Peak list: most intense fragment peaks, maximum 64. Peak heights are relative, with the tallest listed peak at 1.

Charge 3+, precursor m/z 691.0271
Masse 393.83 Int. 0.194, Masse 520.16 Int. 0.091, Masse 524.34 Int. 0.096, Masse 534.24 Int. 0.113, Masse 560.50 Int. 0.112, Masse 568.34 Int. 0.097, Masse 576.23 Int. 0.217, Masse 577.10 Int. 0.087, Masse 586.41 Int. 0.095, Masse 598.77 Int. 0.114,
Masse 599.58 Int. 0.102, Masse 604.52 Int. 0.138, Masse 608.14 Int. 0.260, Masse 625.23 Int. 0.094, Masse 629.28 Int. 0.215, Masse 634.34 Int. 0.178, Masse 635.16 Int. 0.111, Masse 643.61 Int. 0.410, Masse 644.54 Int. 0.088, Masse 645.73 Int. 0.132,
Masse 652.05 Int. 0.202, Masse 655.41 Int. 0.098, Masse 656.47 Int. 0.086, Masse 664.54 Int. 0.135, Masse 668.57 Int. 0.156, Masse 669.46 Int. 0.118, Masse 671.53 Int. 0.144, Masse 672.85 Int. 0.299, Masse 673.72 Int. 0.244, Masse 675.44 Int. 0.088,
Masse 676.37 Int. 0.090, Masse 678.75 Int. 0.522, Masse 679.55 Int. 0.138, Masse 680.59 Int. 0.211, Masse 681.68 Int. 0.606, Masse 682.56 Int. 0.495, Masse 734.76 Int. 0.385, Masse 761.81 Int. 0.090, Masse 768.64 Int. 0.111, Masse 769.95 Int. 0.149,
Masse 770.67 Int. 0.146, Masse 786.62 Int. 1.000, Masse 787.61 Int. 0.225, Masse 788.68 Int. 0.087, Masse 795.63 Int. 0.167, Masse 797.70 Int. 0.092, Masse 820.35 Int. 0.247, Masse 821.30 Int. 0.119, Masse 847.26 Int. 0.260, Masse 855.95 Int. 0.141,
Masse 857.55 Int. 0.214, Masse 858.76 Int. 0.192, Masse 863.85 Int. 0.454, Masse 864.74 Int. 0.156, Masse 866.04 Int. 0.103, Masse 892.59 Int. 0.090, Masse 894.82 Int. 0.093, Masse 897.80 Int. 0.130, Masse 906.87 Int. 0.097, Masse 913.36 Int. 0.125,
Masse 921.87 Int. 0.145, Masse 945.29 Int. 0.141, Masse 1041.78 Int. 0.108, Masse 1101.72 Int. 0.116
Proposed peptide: SSSVATAPASLEIAPDVATQR
ID confidence: high
Mods: none; Theoretical neutral mass: 2070.0593 Da; Mass error: +0.1 ppm; Matched intensity: 25%; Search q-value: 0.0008; From protein: Lipoxygenase (SELMODRAFT_441081, D8RHQ8); Stretches of unproven order: S1-V4, P8-I13, P15-R21
Fragment annotation:
786.62  y7+
857.55  y8+
734.76  y14++
769.95  y15++
820.35  y16++
855.95  y17++
608.14  b13++
643.61  b14++
787.61  y7+ iso1

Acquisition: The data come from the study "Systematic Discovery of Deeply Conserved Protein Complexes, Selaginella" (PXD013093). Taxon: Selaginella moellendorffii. Sample details: run type: fraction series; material: green tissue; extract: native protein extract, size exclusion chromatography; fraction: SEC fraction 05. Proteolytic enzyme: trypsin. Spectra were acquired on Orbitrap Fusion Lumos. Fragment masses are of low resolution, good to about 0.5 m/z.